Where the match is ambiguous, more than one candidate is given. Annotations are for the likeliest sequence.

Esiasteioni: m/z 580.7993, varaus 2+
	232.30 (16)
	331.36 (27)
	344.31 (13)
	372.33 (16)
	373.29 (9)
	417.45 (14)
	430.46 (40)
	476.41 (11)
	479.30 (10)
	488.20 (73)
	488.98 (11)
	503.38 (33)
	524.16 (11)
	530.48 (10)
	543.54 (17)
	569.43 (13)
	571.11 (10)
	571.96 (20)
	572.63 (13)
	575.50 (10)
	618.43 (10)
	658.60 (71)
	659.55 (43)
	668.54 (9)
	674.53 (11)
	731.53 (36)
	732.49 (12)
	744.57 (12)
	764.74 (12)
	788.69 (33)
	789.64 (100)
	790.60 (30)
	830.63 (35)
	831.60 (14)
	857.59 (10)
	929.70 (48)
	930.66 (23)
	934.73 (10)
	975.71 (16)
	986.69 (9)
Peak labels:
ion	m/z
y2	232.30
y3	331.36
a4	344.31
b4	372.33
y4	430.46
b5	503.38
y9(2+)	524.16
y5	543.54
precursor-H2O(2+)	571.96
b6	618.43
y6	658.60
b7	731.53
b7 iso1	732.49
y7	789.64
y7 iso1	790.60
b8	830.63
b8 iso1	831.60
b9	929.70
b9 iso1	930.66
y8	975.71
b10	986.69
Proposed sequence: GGAWMDIVVGR
P(correct): 0.99
Other contenders: none in contention
Chemical formula: C51H81N15O14S
Explained intensity: 65%
Cleavages seen: 9 of 10
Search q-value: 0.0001
Neutral mass: 1159.584 Da
Residues whose order the peaks leave open: none

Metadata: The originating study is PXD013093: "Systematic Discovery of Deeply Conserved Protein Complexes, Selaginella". The sample is from Selaginella moellendorffii. Recorded for this sample: run type: fraction series; material: green tissue; extract: native protein extract, size exclusion chromatography; fraction: SEC fraction 26. For digestion, trypsin was used. Instrument for these spectra: Orbitrap Fusion Lumos. The fragment scans are low resolution (about ±0.5 m/z).